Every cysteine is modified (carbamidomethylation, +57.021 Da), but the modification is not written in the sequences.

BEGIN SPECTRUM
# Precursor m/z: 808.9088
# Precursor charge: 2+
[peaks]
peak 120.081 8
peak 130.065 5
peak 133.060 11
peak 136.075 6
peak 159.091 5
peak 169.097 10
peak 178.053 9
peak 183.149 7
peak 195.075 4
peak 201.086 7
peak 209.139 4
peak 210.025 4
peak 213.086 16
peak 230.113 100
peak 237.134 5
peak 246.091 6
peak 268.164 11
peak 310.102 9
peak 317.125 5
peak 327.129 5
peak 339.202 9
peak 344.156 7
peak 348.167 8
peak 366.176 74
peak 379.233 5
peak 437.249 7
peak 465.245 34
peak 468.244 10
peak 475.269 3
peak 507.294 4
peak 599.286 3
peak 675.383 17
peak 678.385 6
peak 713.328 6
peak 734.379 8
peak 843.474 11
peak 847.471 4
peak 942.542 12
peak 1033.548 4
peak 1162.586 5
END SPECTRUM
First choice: DLHVPIPAVAEMNPN
Reliability: 99%
Elemental formula: C71H113N19O22S
Theoretical neutral mass: 1615.8028 Da
Share of listed intensity explained: 79%
Cleavages seen: 9 of 14
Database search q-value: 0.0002
Species: Mus musculus
Observed mass: 1615.803 Da
Stretches of unproven order: D1-H3, P5-I6, P7-A8, E11-M12
Marked peaks: 133.060 [y1] | 169.097 [internal PA] | 201.086 [internal AE] | 209.139 [internal HV-CO] | 213.086 [y2-NH3] | 230.113 [y2] | 237.134 [internal HV] | 246.091 [internal MN] | 268.164 [internal PAV] | 327.129 [y3-NH3] | 339.202 [internal PAVA] | 344.156 [y3] | 348.167 [b3-H2O] | 366.176 [b3] | 379.233 [internal PIPA] | 437.249 [a4] | 465.245 [b4] | 468.244 [internal PAVAE] | 507.294 [b10 2+] | 599.286 [internal PAVAEM] | 675.383 [b6] | 843.474 [b8] | 942.542 [b9]

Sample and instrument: Sample species: Mus musculus. Recorded for this sample: strain: C57BL/6J; material: testis; time: 8 weeks of age; extract: calmodulin immunoprecipitation eluate. Digested with trypsin. These spectra were measured on Q Exactive HF. Peaks come from MaxQuant's processed lists, in which most multiply charged fragments are given as 1+.